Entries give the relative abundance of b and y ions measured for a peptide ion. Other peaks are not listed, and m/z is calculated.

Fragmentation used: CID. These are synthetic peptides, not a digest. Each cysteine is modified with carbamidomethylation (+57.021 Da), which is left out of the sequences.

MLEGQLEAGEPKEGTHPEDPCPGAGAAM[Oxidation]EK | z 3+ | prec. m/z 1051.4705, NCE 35
374.174 20 "b3"
494.228 20 "y4"
552.744 30 "y11^2"
559.254 40 "b5"
610.258 10 "y12^2"
622.286 30 "y6"
672.339 40 "b6"
693.324 10 "y7"
723.305 140 "y14^2"
750.345 10 "y8"
785.875 20 "b15^2"
801.381 50 "b7"
847.398 130 "y9"
854.404 160 "b16^2"
870.869 80 "y17^2"
872.418 90 "b8"
902.930 40 "b17^2"
929.440 30 "b9"
935.391 30 "y18^2"
967.452 80 "b18^2"
999.438 10 "y19^2"
1007.428 80 "y10"
1024.965 1000 "b19^2"
1058.482 40 "b10"
1104.481 740 "y11"
1112.486 30 "y21^2"
1140.997 210 "y22^2"
1153.507 60 "b21^2"
1155.535 20 "b11"
1176.515 230 "y23^2"
1202.033 10 "b22^2"
1219.508 50 "y12"
1241.036 190 "y24^2"
1266.062 40 "b24^2"
1297.578 130 "y25^2"
1365.610 20 "b27^2"
1390.119 40 "y27^2"
1412.673 30 "b13"
1445.604 150 "y14"
1454.640 40 "y28^2"
1503.649 20 "b29^2"
1707.801 50 "b16"

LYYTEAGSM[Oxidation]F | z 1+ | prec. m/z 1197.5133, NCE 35
400.154 20 "y3"
440.218 20 "b3"
457.175 82 "y4"
528.212 592 "y5"
541.266 82 "b4"
657.255 286 "y6"
670.308 122 "b5"
741.345 449 "b6"
758.303 388 "y7"
798.367 265 "b7"
885.399 510 "b8"
921.366 633 "y8"
1032.434 1000 "b9"

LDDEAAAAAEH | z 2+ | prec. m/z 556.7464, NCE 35
229.118 210 "b2"
285.119 10 "y2"
320.656 10 "y7^2"
344.145 190 "b3"
356.156 160 "y3"
385.177 30 "y8^2"
427.194 870 "y4"
442.691 90 "y9^2"
473.188 300 "b4"
498.231 1000 "y5"
500.204 70 "y10^2"
544.225 330 "b5"
569.268 960 "y6"
615.262 350 "b6"
640.305 760 "y7"
686.299 390 "b7"
757.336 150 "b8"
769.348 190 "y8"
884.374 710 "y9"
999.401 110 "y10"

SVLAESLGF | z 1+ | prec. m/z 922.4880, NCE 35
371.229 34 "b4"
423.224 34 "y4"
500.271 124 "b5"
552.266 112 "y5"
587.304 202 "b6"
623.304 180 "y6"
700.388 742 "b7"
736.388 247 "y7"
757.409 1000 "b8"
835.456 22 "y8"

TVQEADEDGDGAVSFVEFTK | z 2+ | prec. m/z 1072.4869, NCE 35
329.182 44 "b3"
395.229 118 "y3"
458.225 59 "b4"
524.271 191 "y4"
529.262 59 "b5"
542.787 29 "y10^2"
600.301 29 "y11^2"
623.340 177 "y5"
644.289 44 "b6"
770.408 206 "y6"
773.331 74 "b7"
808.360 74 "y15^2"
843.878 118 "y16^2"
857.440 1000 "y7"
888.358 162 "b8"
908.400 44 "y17^2"
945.380 103 "b9"
956.509 456 "y8"
972.429 515 "y18^2"
1021.963 103 "y19^2"
1027.546 294 "y9"
1060.406 206 "b10"
1084.567 206 "y10"
1117.428 59 "b11"
1188.465 206 "b12"
1199.594 177 "y11"
1256.616 309 "y12"
1287.534 368 "b13"
1371.643 309 "y13"
1374.566 88 "b14"
1500.685 132 "y14"
1521.634 88 "b15"
1615.712 177 "y15"
1620.702 103 "b16"
1686.749 118 "y16"
1749.745 59 "b17"
1815.792 59 "y17"
1896.813 44 "b18"
1997.861 44 "b19"

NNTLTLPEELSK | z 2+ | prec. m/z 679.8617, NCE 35
229.093 120 "b2"
234.145 30 "y2"
330.141 130 "b3"
347.229 20 "y3"
408.229 20 "y7^2"
443.225 140 "b4"
476.271 20 "y4"
544.273 110 "b5"
565.819 10 "y10^2"
605.314 40 "y5"
622.840 150 "y11^2"
657.357 260 "b6"
702.367 1000 "y6"
815.451 430 "y7"
883.452 10 "b8"
916.499 980 "y8"
1012.495 20 "b9"
1029.583 390 "y9"
1125.579 40 "b10"
1130.630 230 "y10"
1212.611 20 "b11"